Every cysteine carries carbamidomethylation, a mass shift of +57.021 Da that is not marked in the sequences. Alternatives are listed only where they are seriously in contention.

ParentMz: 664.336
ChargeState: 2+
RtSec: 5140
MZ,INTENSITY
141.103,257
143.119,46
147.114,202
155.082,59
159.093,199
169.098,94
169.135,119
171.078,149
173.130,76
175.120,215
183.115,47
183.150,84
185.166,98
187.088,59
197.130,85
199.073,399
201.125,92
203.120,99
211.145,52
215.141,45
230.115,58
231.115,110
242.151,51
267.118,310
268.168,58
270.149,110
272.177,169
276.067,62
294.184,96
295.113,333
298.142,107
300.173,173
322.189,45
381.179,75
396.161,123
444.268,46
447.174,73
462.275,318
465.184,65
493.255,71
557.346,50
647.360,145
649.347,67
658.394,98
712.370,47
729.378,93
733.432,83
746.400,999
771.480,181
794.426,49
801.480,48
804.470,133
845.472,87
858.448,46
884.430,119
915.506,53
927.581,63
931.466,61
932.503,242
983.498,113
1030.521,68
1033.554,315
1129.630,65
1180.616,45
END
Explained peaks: 175.120 y1, 231.115 b2-CH4SO, 267.118 a2, 295.113 b2, 396.161 b3, 465.184 b4-H2O, 493.255 y4, 649.347 y6, 729.378 y7-NH3, 746.400 y7, 845.472 y8, 932.503 y9, 1033.554 y10, 1180.616 y11
Sequence: M[+15.9949]FTSVPGVFGNR (strong)
Modifications: oxidation on M1
Formula: C59H90N16O17S
Matched intensity: 38%
Bond coverage: 8 of 11
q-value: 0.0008
From protein: TOG domain-containing protein (A0A8R2M1S6)
Protein positions: 151-162
Organism: Bombyx mori
Observed mass: 1326.657 Da
Order not fixed by the main ion series: G7-V8, F9-N11

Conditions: Sample origin: Bombyx mori. Experimental condition: material: whole animal; time: egg, freshly laid (white); stage: egg. Protein cleavage by trypsin. Recorded with HCD fragmentation (instrument: Orbitrap Exploris 480).